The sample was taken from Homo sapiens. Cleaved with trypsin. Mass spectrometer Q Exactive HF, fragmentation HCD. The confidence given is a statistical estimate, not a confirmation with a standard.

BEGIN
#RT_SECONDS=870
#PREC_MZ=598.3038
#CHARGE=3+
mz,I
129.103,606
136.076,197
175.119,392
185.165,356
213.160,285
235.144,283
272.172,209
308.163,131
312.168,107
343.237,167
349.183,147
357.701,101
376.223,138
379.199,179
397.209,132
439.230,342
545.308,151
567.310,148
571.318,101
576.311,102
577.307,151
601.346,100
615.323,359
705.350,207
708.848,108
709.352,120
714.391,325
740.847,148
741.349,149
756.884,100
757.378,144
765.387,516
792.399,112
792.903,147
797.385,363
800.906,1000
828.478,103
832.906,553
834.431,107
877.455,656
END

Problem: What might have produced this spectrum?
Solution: KALSRQEM[Oxidation]QEVQSSR
Certainty: confident
Other candidates: none

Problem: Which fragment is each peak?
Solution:
m/z 175.119: y1
m/z 349.183: y3
m/z 576.311: y5
m/z 705.350: y6
m/z 708.848: y12-CH4SO^2+
m/z 709.352: y12-CH4SO^2+ M+1
m/z 740.847: y12^2+
m/z 741.349: y12^2+ M+1
m/z 757.378: b13-H2O^2+
m/z 765.387: y13-CH4SO^2+
m/z 797.385: y13^2+
m/z 800.906: y14-CH4SO^2+
m/z 832.906: y14^2+